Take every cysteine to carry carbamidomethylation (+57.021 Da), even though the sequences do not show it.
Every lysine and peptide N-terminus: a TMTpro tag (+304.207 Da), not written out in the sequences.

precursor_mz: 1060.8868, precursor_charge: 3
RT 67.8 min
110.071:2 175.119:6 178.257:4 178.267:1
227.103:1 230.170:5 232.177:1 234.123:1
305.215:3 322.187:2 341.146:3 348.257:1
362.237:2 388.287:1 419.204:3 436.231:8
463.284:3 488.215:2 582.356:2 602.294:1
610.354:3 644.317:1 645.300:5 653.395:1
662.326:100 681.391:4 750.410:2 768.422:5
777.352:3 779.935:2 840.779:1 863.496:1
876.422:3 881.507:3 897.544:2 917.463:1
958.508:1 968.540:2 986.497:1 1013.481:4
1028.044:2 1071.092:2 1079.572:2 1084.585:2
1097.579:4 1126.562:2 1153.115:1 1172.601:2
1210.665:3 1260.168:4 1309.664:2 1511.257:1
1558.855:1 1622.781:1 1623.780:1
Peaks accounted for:
175.119  y1 +R
322.187  y2 +F
436.231  y3 +N
662.326  y5 +PE
777.352  y6 +D
876.422  y7 +V
1013.481  y8 +H
1126.562  y9 +L
1558.855  y10 +K
779.935  y10^2+
917.463  y12^2+ +CD
362.237  b1 +G
463.284  b2 +T
610.354  b3 +F
681.391  b4 +A
768.422  b5 +S
881.507  b6 +L
968.540  b7 +S
1097.579  b8 +E
1210.665  b9 +L
1622.781  b12 +HCD
1028.044  b13^2+ +K
1084.585  b14^2+ +L
1153.115  b15^2+ +H
1260.168  b17^2+ +VD
419.204  y3-17
644.317  y5-18
645.300  y5-17
750.410  b5-18
863.496  b6-18
1079.572  b8-18
582.356  a3
653.395  a4
227.103  int. PE
341.146  int. PEN
488.215  int. PENF
110.071  H immonium
305.215  intact tag
1623.780  b12 13C
Best hit: GTFASLSELHCDKLHVDPENFR
Estimated confidence: 0.99
Other possibilities: nothing close
Calculated mass: 3179.6319 Da
Error: +2.1 ppm
Share of listed intensity explained: 87%
Bonds covered: 19 of 21
Neutral mass: 3179.639 Da
Stretches of unproven order: C11-D12, P18-E19

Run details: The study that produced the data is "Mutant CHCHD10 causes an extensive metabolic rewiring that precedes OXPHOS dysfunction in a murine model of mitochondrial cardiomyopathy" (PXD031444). Sample species: Mus musculus. Recorded for this sample: material: heart. The sample was digested using trypsin. Fragmentation was carried out by HCD, with Orbitrap Fusion Lumos as the instrument.